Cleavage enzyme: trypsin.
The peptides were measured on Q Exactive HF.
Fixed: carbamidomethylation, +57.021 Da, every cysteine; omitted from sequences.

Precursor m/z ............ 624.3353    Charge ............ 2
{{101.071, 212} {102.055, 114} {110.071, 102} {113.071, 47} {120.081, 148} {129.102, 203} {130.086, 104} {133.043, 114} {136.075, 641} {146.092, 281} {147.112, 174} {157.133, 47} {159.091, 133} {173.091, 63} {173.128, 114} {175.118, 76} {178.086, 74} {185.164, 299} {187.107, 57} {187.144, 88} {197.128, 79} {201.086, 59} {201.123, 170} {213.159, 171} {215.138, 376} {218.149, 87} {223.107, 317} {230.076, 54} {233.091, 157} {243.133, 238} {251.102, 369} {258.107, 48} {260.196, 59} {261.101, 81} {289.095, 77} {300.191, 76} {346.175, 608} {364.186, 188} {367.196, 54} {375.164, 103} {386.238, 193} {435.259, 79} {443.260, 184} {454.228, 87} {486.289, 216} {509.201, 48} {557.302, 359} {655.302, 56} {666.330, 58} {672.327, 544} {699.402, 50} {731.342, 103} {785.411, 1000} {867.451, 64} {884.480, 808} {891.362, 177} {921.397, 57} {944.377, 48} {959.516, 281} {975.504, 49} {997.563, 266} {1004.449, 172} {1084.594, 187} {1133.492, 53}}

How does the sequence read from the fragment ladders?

Neutral precursor mass: 1246.656 Da, from m/z 624.3353 at charge 2+.

y ladder from the C-terminus, baseline water + proton = 19.018:
y1 147.112: +128.094 = K
y2 218.149: +71.037 = A
y4 386.238: +168.089 = a gap consistent with A + P
y5 443.260: +57.022 = G
y6 557.302: +114.042 = N
y7 672.327: +115.025 = D
y8 785.411: +113.084 = L/I
y9 884.480: +99.069 = V
y10 997.563: +113.083 = L/I
y11 1084.594: +87.031 = S
Whole peptide (MH+) minus the last y ion: 163.07 = Y

b series | from N-terminus | start H+ (1.007):
b2 251.102: +250.095 = a gap consistent with S + Y
b3 364.186: +113.084 = L/I

What the steps support is YSLVLDNG{168.089}AK; they leave the rest open. L stands for leucine or isoleucine, which have the same mass.

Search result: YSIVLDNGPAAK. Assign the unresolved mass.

PA weighs 168.090, for the gap of 168.089.
Calculated mass 1246.656 Da; observed 1246.656 Da.

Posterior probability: 0.99
Explained peaks:
ion	m/z
y1-H2O	129.102
y1-NH3	130.086
immonium Y	136.075
y1	147.112
internal IV-CO	185.164
y2-NH3	201.123
internal IV	213.159
y2	218.149
a2	223.107
internal DN	230.076
b2-H2O	233.091
b2	251.102
internal SIV	300.191
b3-H2O	346.175
b3	364.186
y4	386.238
y5	443.260
y6	557.302
y7-NH3	655.302
y7	672.327
y8	785.411
y9-NH3	867.451
y9	884.480
y10	997.563
y11	1084.594